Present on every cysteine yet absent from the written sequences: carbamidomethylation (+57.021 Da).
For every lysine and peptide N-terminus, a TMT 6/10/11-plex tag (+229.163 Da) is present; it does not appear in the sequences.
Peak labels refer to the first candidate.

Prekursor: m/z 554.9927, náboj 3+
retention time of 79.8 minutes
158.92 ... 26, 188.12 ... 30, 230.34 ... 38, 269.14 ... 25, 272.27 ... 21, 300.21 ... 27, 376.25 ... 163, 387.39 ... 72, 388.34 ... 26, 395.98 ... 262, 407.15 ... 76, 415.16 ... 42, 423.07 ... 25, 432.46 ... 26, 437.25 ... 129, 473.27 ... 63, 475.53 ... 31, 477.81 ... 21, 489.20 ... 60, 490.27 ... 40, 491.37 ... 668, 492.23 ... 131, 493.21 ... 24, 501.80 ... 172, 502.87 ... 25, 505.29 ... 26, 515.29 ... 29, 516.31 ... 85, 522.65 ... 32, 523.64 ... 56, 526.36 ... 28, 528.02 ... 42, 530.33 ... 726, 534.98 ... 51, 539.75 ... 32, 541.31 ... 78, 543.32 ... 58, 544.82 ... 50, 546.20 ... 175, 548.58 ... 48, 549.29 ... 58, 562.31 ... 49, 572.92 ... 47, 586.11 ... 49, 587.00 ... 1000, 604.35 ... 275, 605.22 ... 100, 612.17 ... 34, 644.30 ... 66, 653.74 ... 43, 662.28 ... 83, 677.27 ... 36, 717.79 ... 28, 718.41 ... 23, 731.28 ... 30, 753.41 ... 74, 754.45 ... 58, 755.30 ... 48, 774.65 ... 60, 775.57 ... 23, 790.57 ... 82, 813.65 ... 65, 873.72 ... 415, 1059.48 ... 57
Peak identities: 376.25 y1, 491.37 y2, 790.57 y4, 395.98 y4(2+), 774.65 b5, 873.72 b6, 437.25 b6(2+), 587.00 b8(2+), 530.33 b7(2+) or y7(2+), 604.35 y3 or b3, 492.23 y2 iso1, 775.57 b5 iso1
Rank 1: LTCLGVWLDK - 0.99
PTMs: only the fixed ones
Monoisotopic mass: 1661.9580 Da
Bonds covered: 4 of 9
Organism: Homo sapiens
Precursor neutral mass: 1661.956 Da
Order not fixed by the main ion series: L1-G5, W7-L8

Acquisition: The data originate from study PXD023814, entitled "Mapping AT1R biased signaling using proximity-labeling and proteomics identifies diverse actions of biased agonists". This sample is of Homo sapiens origin. Conditions of this sample: material: cells (streptavidin-enriched proximity-labeled proteins); genotype: doxycycline-inducible AT1R-APEX overexpression; extract: biotin-streptavidin enrichment; method: TMT multiplexed labeling, Orbitrap. The proteins underwent trypsin digestion. The spectra were recorded with CID fragmentation. Fragment masses are of low resolution, good to about 0.5 m/z.